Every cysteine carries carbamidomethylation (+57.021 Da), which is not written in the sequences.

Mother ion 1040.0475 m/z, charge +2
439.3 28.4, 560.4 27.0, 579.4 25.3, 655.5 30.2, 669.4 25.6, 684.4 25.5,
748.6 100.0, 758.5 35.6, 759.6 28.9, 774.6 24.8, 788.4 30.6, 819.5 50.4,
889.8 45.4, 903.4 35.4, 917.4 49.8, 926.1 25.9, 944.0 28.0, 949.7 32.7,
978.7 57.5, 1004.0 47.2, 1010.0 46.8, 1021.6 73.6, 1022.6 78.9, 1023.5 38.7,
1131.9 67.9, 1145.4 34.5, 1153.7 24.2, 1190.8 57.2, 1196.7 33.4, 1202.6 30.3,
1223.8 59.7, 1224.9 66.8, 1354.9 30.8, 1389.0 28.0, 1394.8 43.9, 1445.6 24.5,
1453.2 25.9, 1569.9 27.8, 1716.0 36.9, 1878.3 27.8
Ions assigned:
* 560.4 = y4
* 748.6 = y6 +ST
* 819.5 = y7 +A
* 1190.8 = y10 +ELE
* 669.4 = y11^2 +F
* 1394.8 = y12 +G
* 926.1 = y16^2
* 889.8 = b8
Candidates, best first:
* IDLLETGFELEASTYLVR(+10), probability 0.90
Monoisotopic mass: 2078.0811 Da; Mass error: -0.3 ppm; Bonds covered: 7 of 17; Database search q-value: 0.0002; Protein: Uncharacterized protein (NWMN_1859, A0A0H3K9H6); Residues: 29-46

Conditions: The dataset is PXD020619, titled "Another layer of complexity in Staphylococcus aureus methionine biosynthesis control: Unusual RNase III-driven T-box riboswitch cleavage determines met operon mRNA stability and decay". The sample analysed here came from Staphylococcus aureus subsp. aureus str. Newman. Recorded for this sample: strain: Newman; material: cells; medium: chemically defined medium without methionine; treatment: methionine addition after methionine deprivation; dose: 10 mM methionine. Protein digestion was performed with trypsin. Fragment m/z values are accurate only to about 0.5.